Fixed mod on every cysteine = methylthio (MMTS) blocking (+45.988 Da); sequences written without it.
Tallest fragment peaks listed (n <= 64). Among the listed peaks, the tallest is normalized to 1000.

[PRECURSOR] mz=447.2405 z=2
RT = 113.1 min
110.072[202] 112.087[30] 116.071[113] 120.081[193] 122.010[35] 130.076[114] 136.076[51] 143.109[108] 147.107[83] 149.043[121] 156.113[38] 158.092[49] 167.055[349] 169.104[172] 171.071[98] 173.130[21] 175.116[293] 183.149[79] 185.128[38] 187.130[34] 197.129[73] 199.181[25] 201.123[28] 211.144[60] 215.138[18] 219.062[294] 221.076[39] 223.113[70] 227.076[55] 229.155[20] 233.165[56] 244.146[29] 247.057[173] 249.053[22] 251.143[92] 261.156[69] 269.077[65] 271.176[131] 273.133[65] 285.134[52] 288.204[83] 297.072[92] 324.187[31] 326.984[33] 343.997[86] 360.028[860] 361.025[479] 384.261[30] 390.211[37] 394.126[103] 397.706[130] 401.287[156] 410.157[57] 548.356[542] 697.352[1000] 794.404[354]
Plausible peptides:
1. VPCFILR - confident, 99%
Modified residues: only the fixed ones; Formula: C41H68N10O8S2; Theoretical neutral mass: 892.4663 Da; Bonds covered: 5 of 6; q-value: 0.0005; Observed mass: 892.466 Da; Order taken from the database: L6-R7
Peak identities: y2 = 288.20, y3 = 401.29, y4 = 548.36, y5 = 697.35, y6 = 794.40, y6^2 = 397.71, b2 = 197.13, y1-NH3 = 158.09, y2-NH3 = 271.18, y3-NH3 = 384.26, internal PCF = 394.13, internal CFI = 410.16, immonium R-NH3 = 112.09, immonium F = 120.08

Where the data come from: The sample was sourced from Campylobacter jejuni subsp. jejuni 81116. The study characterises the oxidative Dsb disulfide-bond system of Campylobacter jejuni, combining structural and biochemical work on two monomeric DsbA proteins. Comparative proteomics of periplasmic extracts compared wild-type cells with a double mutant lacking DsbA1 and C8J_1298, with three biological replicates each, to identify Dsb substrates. Recorded for this sample: strain: 81116; genome: CP000814; material: cells; extract: periplasmic proteins (osmotic shock, TCA precipitation); medium: BHI with 5% fetal bovine serum; time: 16-18 h; setting: microaerobic, 37 °C. Protease: trypsin. Data were collected on Q Exactive.